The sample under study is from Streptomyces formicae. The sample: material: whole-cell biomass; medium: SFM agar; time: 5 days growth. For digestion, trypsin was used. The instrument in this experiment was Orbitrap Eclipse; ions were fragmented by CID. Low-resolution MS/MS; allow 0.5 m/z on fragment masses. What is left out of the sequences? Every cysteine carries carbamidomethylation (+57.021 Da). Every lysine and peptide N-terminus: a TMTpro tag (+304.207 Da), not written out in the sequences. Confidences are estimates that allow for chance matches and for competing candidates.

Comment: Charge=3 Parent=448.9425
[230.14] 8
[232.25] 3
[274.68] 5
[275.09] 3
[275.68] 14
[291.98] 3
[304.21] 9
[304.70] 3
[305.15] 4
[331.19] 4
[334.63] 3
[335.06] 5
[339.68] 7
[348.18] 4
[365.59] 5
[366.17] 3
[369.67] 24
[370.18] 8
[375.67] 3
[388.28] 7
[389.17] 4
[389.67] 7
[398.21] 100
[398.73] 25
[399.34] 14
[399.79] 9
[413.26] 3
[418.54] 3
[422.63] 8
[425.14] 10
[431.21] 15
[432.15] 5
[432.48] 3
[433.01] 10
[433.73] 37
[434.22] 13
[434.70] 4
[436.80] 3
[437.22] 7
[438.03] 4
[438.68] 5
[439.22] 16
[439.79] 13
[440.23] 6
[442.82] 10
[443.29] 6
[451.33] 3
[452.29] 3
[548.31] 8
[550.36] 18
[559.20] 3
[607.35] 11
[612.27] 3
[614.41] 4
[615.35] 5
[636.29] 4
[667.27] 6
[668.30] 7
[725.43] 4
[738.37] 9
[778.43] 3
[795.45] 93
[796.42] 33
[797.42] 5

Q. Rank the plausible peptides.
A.
1. TFNAGVK	0.85

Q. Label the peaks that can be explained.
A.
275.68  y2^2+
304.21  y3^2+
369.67  b4^2+
398.21  b5^2+
434.22  y1-NH3
451.33  y1
550.36  y2
607.35  y3
667.27  b3
738.37  b4
795.45  b5
796.42  b5 M+1

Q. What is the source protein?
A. Elongation factor P (efp, A0A291Q3W2), residues 54 to 60.

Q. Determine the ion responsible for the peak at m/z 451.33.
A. m/z 451.33 is y1: the last residue (K), charge 1+.